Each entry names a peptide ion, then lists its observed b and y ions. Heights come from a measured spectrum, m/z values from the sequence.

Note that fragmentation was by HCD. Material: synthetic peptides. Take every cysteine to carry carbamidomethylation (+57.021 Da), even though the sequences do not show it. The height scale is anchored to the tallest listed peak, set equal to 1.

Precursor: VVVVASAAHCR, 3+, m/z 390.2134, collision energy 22
```
mz:175.119 ab:0.014 y1
mz:199.144 ab:0.506 b2
mz:236.608 ab:0.008 y3(2+)
mz:272.126 ab:0.010 y4(2+)
mz:298.213 ab:0.054 b3
mz:307.645 ab:0.022 y5(2+)
mz:335.150 ab:0.028 y2
mz:351.161 ab:0.101 y6(2+)
mz:386.680 ab:0.397 y7(2+)
mz:436.214 ab:0.396 y8(2+)
mz:472.209 ab:0.076 y3
mz:485.748 ab:1.000 y9(2+)
mz:535.282 ab:0.157 y10(2+)
mz:543.246 ab:0.091 y4
mz:614.283 ab:0.070 y5
mz:701.315 ab:0.140 y6
mz:772.352 ab:0.343 y7
mz:871.420 ab:0.041 y8
```

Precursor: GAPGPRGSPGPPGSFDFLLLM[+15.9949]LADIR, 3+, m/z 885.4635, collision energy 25
```
mz:129.066 ab:0.021 b2
mz:175.119 ab:0.281 y1
mz:283.140 ab:0.039 b4
mz:288.203 ab:0.575 y2
mz:403.230 ab:0.632 y3
mz:417.714 ab:0.045 b10(2+)
mz:424.239 ab:0.111 y7(2+)
mz:466.241 ab:0.225 b11(2+)
mz:474.267 ab:0.349 y4
mz:480.781 ab:0.065 y8(2+)
mz:514.767 ab:0.079 b12(2+)
mz:537.323 ab:0.063 y9(2+)
mz:543.278 ab:0.104 b13(2+)
mz:586.794 ab:0.145 b14(2+)
mz:587.351 ab:0.341 y5
mz:610.857 ab:0.049 y10(2+)
mz:660.328 ab:0.124 b15(2+)
mz:680.347 ab:0.297 b8
mz:717.842 ab:0.295 b16(2+)
mz:734.387 ab:0.721 y6
mz:791.376 ab:0.581 b17(2+)
mz:834.422 ab:0.502 b10
mz:847.471 ab:1.000 y7
mz:847.918 ab:0.702 b18(2+)
mz:904.460 ab:0.577 b19(2+)
mz:910.984 ab:0.224 y16(2+)
mz:931.474 ab:0.062 b11
mz:960.555 ab:0.717 y8
mz:961.002 ab:0.302 b20(2+)
mz:988.021 ab:0.119 y18(2+)
mz:1034.520 ab:0.153 b21(2+)
mz:1073.639 ab:0.308 y9
mz:1085.549 ab:0.072 b13
mz:1091.062 ab:0.063 b22(2+)
mz:1126.580 ab:0.207 b23(2+)
mz:1172.581 ab:0.103 b14
mz:1184.094 ab:0.072 b24(2+)
mz:1215.136 ab:0.059 y23(2+)
mz:1220.707 ab:0.113 y10
mz:1335.734 ab:0.133 y11
mz:1434.676 ab:0.047 b16
mz:1482.802 ab:0.043 y12
mz:1723.909 ab:0.090 y15
```

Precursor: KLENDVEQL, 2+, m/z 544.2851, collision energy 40
```
mz:132.102 ab:0.573 y1
mz:242.186 ab:0.101 b2
mz:260.160 ab:0.093 y2
mz:300.653 ab:0.030 b5(2+)
mz:371.229 ab:0.204 b3
mz:485.272 ab:0.125 b4
mz:600.299 ab:1.000 b5
mz:699.367 ab:0.366 b6
mz:828.410 ab:0.185 b7
mz:956.468 ab:0.037 b8
mz:959.468 ab:0.011 y8
```

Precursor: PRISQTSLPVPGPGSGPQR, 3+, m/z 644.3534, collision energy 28
```
mz:175.119 ab:0.012 y1
mz:342.195 ab:0.004 b6(2+)
mz:349.683 ab:0.199 y7(2+)
mz:378.193 ab:0.035 y8(2+)
mz:385.711 ab:0.030 b7(2+)
mz:400.230 ab:0.005 y3
mz:426.720 ab:1.000 y9(2+)
mz:442.253 ab:0.062 b8(2+)
mz:457.252 ab:0.027 y4
mz:476.254 ab:0.004 y10(2+)
mz:490.780 ab:0.178 b9(2+)
mz:524.780 ab:0.045 y11(2+)
mz:540.314 ab:0.035 b10(2+)
mz:544.284 ab:0.020 y5
mz:581.322 ab:0.010 y12(2+)
mz:582.336 ab:0.012 b5
mz:588.840 ab:0.010 b11(2+)
mz:601.305 ab:0.030 y6
mz:617.351 ab:0.004 b12(2+)
mz:683.383 ab:0.010 b6
mz:698.358 ab:0.107 y7
mz:755.379 ab:0.116 y8
mz:770.416 ab:0.074 b7
mz:852.432 ab:0.772 y9
mz:883.500 ab:0.345 b8
mz:951.501 ab:0.025 y10
mz:1048.553 ab:0.128 y11
mz:1079.621 ab:0.364 b10
mz:1233.695 ab:0.015 b12
```

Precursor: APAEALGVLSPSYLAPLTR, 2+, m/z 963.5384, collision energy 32
```
mz:169.097 ab:0.262 b2
mz:175.119 ab:0.070 y1
mz:240.134 ab:0.134 b3
mz:369.177 ab:0.694 b4
mz:389.251 ab:0.011 y3
mz:440.214 ab:0.316 b5
mz:486.303 ab:0.301 y4
mz:552.806 ab:0.007 y10(2+)
mz:553.298 ab:0.151 b6
mz:557.341 ab:0.136 y5
mz:610.320 ab:0.203 b7
mz:670.425 ab:0.073 y6
mz:709.388 ab:0.207 b8
mz:822.472 ab:0.051 b9
mz:833.488 ab:0.043 y7
mz:909.504 ab:0.025 b10
mz:920.520 ab:0.045 y8
mz:1017.573 ab:0.832 y9
mz:1104.605 ab:0.810 y10
mz:1217.689 ab:1.000 y11
mz:1316.757 ab:0.264 y12
mz:1369.736 ab:0.009 b14
mz:1373.779 ab:0.985 y13
mz:1486.863 ab:0.322 y14
mz:1557.900 ab:0.165 y15
mz:1686.943 ab:0.037 y16
mz:1757.980 ab:0.051 y17
```

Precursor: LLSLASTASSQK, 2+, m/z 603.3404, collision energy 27
```
mz:147.113 ab:0.022 y1
mz:227.175 ab:0.453 b2
mz:275.171 ab:0.017 y2
mz:314.207 ab:0.226 b3
mz:362.203 ab:0.050 y3
mz:390.198 ab:0.005 y8(2+)
mz:427.292 ab:0.027 b4
mz:446.740 ab:0.010 y9(2+)
mz:449.235 ab:0.084 y4
mz:490.256 ab:0.028 y10(2+)
mz:498.329 ab:0.043 b5
mz:520.273 ab:0.081 y5
mz:546.798 ab:0.025 y11(2+)
mz:621.320 ab:0.124 y6
mz:686.408 ab:0.003 b7
mz:708.352 ab:0.475 y7
mz:757.445 ab:0.003 b8
mz:779.389 ab:0.608 y8
mz:844.477 ab:0.002 b9
mz:892.473 ab:0.180 y9
mz:979.505 ab:1.000 y10
mz:1092.589 ab:0.048 y11
```

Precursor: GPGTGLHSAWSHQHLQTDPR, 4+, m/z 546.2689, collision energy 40
```
mz:155.081 ab:0.102 b2
mz:175.119 ab:0.173 y1
mz:212.103 ab:0.038 b3
mz:272.172 ab:1.000 y2
mz:313.151 ab:0.015 b4
mz:387.199 ab:0.006 y3
mz:483.256 ab:0.008 b6
mz:488.246 ab:0.006 y4
mz:599.292 ab:0.014 b17(3+)
mz:616.305 ab:0.026 y5
mz:707.347 ab:0.016 b8
mz:729.389 ab:0.022 y6
mz:738.361 ab:0.007 y12(2+)
mz:781.877 ab:0.008 y13(2+)
mz:850.406 ab:0.012 y14(2+)
mz:866.448 ab:0.021 y7
mz:994.506 ab:0.012 y8
```

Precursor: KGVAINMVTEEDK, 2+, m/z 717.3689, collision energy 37
```
mz:147.113 ab:0.594 y1
mz:186.124 ab:0.245 b2
mz:262.140 ab:0.894 y2
mz:285.192 ab:0.412 b3
mz:356.229 ab:0.506 b4
mz:391.182 ab:0.370 y3
mz:469.313 ab:0.347 b5
mz:520.225 ab:0.401 y4
mz:583.356 ab:0.194 b6
mz:621.273 ab:1.000 y5
mz:714.397 ab:0.396 b7
mz:720.341 ab:0.467 y6
mz:813.465 ab:0.219 b8
mz:851.382 ab:0.280 y7
mz:914.513 ab:0.075 b9
mz:965.424 ab:0.610 y8
mz:1043.555 ab:0.074 b10
mz:1078.509 ab:0.409 y9
mz:1149.546 ab:0.379 y10
mz:1248.614 ab:0.075 y11
mz:1287.625 ab:0.061 b12
mz:1305.635 ab:0.182 y12
```

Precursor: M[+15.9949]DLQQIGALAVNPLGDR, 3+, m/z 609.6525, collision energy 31
```
mz:175.119 ab:0.722 y1
mz:263.070 ab:0.057 b2
mz:279.156 ab:0.193 y5(2+)
mz:347.167 ab:0.128 y3
mz:376.154 ab:0.128 b3
mz:460.251 ab:0.081 y4
mz:504.212 ab:0.155 b4
mz:557.304 ab:1.000 y5
mz:632.271 ab:0.319 b5
mz:671.347 ab:0.748 y6
mz:726.402 ab:0.079 y14(2+)
mz:745.355 ab:0.189 b6
mz:770.416 ab:0.563 y7
mz:802.376 ab:0.210 b7
mz:841.453 ab:0.555 y8
mz:873.413 ab:0.478 b8
mz:954.537 ab:0.141 y9
mz:986.498 ab:0.068 b9
mz:1025.574 ab:0.059 y10
mz:1057.535 ab:0.088 b10
mz:1082.595 ab:0.144 y11
```

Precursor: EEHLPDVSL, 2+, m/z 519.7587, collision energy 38
```
mz:110.071 ab:0.180 immonium H
mz:132.102 ab:0.484 y1
mz:219.134 ab:0.461 y2
mz:396.151 ab:1.000 b3
mz:509.235 ab:0.434 b4
mz:721.315 ab:0.187 b6
mz:820.384 ab:0.045 b7
mz:907.416 ab:0.011 b8
```

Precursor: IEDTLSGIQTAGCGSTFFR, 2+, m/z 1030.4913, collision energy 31
```
mz:175.119 ab:0.181 y1
mz:243.134 ab:0.344 b2
mz:358.161 ab:0.319 b3
mz:459.209 ab:0.420 b4
mz:570.303 ab:0.114 y4
mz:572.293 ab:0.096 b5
mz:714.357 ab:0.217 y6
mz:716.346 ab:0.178 b7
mz:931.409 ab:0.710 y8
mz:1002.446 ab:0.372 y9
mz:1103.494 ab:0.723 y10
mz:1231.552 ab:1.000 y11
mz:1344.636 ab:0.312 y12
mz:1401.658 ab:0.587 y13
mz:1403.647 ab:0.128 b14
mz:1488.690 ab:0.742 y14
mz:1490.679 ab:0.260 b15
mz:1601.774 ab:0.176 y15
```

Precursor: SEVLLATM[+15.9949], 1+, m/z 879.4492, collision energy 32
```
mz:166.053 ab:0.234 y1
mz:217.082 ab:0.311 b2
mz:267.101 ab:0.417 y2
mz:316.150 ab:1.000 b3
mz:338.138 ab:0.179 y3
mz:429.234 ab:0.544 b4
mz:451.222 ab:0.106 y4
mz:542.318 ab:0.147 b5
mz:564.306 ab:0.030 y5
mz:613.356 ab:0.049 b6
mz:714.403 ab:0.012 b7
```

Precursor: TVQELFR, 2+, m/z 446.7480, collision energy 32
```
mz:175.119 ab:0.237 y1
mz:201.123 ab:0.221 b2
mz:322.187 ab:0.127 y2
mz:329.182 ab:0.033 b3
mz:435.271 ab:0.136 y3
mz:564.314 ab:0.241 y4
mz:692.373 ab:1.000 y5
mz:791.441 ab:0.048 y6
```